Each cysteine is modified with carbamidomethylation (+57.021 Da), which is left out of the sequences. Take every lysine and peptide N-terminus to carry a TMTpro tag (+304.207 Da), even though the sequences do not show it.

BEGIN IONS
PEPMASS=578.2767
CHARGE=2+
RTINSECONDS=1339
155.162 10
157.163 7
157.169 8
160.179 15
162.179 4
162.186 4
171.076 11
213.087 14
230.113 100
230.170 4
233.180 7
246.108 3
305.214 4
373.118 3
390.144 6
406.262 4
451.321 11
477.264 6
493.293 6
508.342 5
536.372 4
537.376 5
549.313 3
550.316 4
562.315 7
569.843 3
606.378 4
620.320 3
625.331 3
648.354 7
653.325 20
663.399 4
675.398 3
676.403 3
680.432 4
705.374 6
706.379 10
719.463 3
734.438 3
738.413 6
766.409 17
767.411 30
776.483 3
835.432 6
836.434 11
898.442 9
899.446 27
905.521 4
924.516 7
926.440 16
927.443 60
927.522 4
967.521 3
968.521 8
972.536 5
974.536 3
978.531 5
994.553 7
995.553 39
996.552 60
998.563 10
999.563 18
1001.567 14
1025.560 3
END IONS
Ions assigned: 230.113 = y2+, 653.325 = b3+, 766.409 = b4+, 926.440 = b5+, 213.087 = y2-NH3+, 898.442 = a5+, 738.413 = a4+, 390.144 = y3+, 493.293 = b2+, 406.262 = b1+, 305.214 = whole tag, 625.331 = a3+, 373.118 = y3-NH3+
Assignment: TSCLCPN, 95%
Formula: C40[13C]7H79N11[15N]2O16S2
Monoisotopic mass: 1154.5385 Da
Matched intensity: 29%
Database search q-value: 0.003
Peptide ends: one end was not made by the enzyme

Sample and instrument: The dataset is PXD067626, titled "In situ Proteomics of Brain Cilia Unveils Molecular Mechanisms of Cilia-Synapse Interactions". Biological source: Mus musculus. Recorded for this sample: extract: streptavidin-enriched biotinylated proteins; fraction: fraction 4. Digested with trypsin. How were the ions fragmented? By HCD.